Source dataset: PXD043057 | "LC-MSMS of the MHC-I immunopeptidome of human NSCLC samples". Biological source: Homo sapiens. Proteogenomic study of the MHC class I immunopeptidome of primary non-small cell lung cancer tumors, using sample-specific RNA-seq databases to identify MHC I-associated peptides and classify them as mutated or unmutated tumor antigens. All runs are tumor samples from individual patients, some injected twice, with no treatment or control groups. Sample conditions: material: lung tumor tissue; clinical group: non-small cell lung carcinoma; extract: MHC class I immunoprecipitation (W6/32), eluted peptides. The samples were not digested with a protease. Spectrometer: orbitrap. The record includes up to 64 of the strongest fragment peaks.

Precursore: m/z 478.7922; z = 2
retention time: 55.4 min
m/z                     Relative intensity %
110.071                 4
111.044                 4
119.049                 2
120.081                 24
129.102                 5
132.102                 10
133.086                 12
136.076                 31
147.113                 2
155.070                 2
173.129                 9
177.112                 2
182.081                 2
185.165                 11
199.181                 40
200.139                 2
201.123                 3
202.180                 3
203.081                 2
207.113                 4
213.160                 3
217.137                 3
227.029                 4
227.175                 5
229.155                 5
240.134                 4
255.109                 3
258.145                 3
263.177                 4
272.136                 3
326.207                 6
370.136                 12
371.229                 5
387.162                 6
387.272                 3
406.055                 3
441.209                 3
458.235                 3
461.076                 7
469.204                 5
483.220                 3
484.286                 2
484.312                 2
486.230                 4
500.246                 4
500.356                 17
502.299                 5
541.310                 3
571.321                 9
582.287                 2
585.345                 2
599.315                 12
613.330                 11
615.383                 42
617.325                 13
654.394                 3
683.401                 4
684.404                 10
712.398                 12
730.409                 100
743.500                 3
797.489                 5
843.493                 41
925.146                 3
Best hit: LLLDDRVI
ID confidence: 80%
Lower-ranked matches: IIDDRVIL 10%
Different peptides fit this precursor.
Annotated peaks for the first candidate:
  730.409 y6
  843.493 y7
  199.181 a2
  617.325 y5
  712.398 y6-18
  599.315 y5-18
  132.102 y1
  387.162 int(DDR)
  502.299 y4
  227.175 b2
  486.230 int(DDRV)
  500.246 int(LDDR)
  213.160 y2-18
  272.136 int(DR)
  387.272 y3
  484.286 y4-18